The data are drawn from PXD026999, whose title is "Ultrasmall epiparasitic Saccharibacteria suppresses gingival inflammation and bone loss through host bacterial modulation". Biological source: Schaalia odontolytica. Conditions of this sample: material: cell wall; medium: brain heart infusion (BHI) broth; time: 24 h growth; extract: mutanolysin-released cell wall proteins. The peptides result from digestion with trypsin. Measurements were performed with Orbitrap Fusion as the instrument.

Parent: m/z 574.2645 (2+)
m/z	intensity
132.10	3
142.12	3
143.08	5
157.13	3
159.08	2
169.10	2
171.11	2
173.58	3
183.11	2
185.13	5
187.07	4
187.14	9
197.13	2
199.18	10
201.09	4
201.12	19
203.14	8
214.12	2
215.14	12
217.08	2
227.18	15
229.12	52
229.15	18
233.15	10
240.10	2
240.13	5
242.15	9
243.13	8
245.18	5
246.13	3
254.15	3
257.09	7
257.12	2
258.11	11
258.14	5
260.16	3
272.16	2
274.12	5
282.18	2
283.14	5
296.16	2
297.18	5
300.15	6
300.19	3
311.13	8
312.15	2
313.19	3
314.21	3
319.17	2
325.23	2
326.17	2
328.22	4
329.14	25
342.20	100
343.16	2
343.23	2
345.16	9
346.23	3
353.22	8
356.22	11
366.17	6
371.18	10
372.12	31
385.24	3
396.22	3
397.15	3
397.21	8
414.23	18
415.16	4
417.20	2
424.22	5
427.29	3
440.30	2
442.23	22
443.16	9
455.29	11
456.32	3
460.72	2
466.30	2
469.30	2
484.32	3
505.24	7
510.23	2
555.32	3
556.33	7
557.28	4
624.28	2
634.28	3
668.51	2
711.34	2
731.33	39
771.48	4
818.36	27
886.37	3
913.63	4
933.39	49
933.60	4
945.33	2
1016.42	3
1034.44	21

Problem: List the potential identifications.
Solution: ITDSPEGEGSR - almost certain

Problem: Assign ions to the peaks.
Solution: 319.17 y3, 505.24 y5, 634.28 y6, 731.33 y7, 366.17 y7^2+, 818.36 y8, 933.39 y9, 1034.44 y10, 215.14 b2, 417.20 b4, 886.37 b9, 1016.42 y10-H2O, 197.13 b2-H2O, 312.15 b3-H2O, 187.14 a2

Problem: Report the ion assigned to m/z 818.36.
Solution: The identity of the m/z 818.36 peak is y8: the last 8 residues (SPEGEGSR), charge 1+.